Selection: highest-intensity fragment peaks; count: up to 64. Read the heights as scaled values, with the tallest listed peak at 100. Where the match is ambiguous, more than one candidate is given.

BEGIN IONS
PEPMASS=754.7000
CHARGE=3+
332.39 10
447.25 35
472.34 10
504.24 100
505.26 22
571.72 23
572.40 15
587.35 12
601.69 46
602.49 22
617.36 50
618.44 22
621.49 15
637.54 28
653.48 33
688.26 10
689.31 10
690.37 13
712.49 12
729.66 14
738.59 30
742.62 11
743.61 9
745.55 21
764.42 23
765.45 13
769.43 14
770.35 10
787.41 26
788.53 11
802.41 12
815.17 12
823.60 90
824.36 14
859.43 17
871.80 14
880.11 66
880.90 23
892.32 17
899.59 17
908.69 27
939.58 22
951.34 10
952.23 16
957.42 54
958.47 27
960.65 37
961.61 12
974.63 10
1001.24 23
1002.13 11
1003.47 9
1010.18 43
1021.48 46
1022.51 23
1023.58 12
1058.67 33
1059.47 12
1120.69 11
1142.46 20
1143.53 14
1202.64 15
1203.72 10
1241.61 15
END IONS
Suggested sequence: NEVEDTVGINAVEQFIGDNAK, probability 0.99
Formula: C96H152N26O37; Precursor mass error: -1.3 ppm; Cleavages seen: 13 of 20; Neutral mass: 2261.078 Da; Order not shown by the fragments: N1-E2, D5-T6, G8-I9, N10-A11, E13-Q14, D18-A20
Interpreted peaks: y4 (447.25), b4 (472.34), y5 (504.24), y5 isotope (505.26), b11²⁺ (571.72), b5 or y11-H2O²⁺ (587.35), y6 (617.36), y6 isotope (618.44), b12²⁺ (621.49), y12²⁺ (653.48), b6 (688.26), y14²⁺ (738.59), y7 (764.42), y7 isotope (765.45), b7 (787.41), b7 isotope (788.53), b15²⁺ (823.60), b16²⁺ (880.11), b17-H2O²⁺ (899.59), b17²⁺ (908.69), b9 (957.42), b9 isotope (958.47), y18²⁺ (960.65), y9-H2O (1003.47), y19²⁺ (1010.18), y9 (1021.48), y9 isotope (1022.51), b20²⁺ (1058.67), y10 (1120.69), b11 (1142.46), b11 isotope (1143.53), b12 (1241.61)

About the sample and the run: The study covers Bathymodiolus thermophilus and Bathymodiolus azoricus. Conditions of this sample: material: gill tissue. Cleavage enzyme: trypsin. Fragment tolerance: 0.5 m/z.